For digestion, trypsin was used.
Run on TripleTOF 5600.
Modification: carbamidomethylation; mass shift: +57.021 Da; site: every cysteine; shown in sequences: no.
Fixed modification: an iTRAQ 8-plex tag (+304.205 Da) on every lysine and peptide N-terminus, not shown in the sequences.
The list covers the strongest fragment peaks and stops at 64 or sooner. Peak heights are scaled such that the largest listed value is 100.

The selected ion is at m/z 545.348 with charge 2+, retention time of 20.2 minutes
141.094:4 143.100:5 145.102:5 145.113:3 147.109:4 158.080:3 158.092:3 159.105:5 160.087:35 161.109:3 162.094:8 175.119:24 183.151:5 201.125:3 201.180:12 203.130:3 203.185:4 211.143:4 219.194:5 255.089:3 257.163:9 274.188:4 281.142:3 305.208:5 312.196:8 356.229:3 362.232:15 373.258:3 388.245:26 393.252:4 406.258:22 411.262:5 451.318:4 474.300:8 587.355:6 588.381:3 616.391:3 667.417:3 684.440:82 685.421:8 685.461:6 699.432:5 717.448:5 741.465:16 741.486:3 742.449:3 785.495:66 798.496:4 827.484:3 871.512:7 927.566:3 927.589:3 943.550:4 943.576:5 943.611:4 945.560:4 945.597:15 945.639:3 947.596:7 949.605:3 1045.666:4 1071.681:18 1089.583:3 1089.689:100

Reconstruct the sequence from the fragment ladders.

Converting the precursor at m/z 545.348 (2+) to neutral mass gives 1088.681 Da.

y ions: C-terminus first, starting mass water plus a proton (19.018):
y1 175.119: +156.101 = R
y2 274.188: +99.069 = V
y3 373.258: +99.070 = V
y4 474.300: +101.042 = T
y6 684.440: +210.140 = maybe L/I + P; order not shown
Intact peptide (MH+) less the final y ion: 405.25 = T with the terminal +304.21

From the N-terminus, the b series, with one proton (1.007) as its origin:
b1 406.258: +405.251 = T with the terminal +304.21
b3 616.391: +210.133 = maybe L/I + P; order not shown
b4 717.448: +101.057 = T
Interval from the last b ion to the full peptide (MH+ less H2O): 354.23 = residues left unassigned

Reading, N- to C-terminus: T<210.133>TVVR (unresolved stretches are given as masses).

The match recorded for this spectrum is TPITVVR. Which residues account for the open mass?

PI accounts for the 210.133 gap (calc. 210.137).
Whole peptide: calculated 1088.686 Da, measured 1088.681.

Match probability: 99%
Explained peaks: precursor+ (1089.689); y6+ (684.440); y1+ (175.119); b1+ (406.258); y2-NH3+ (257.163); y4+ (474.300); int PITV (411.262); b4+ (717.448); b4-H2O+ (699.432); y2+ (274.188); b5-H2O+ (798.496); b3+ (616.391); y6-NH3+ (667.417); y1-NH3+ (158.092); y3+ (373.258); y3-NH3+ (356.229)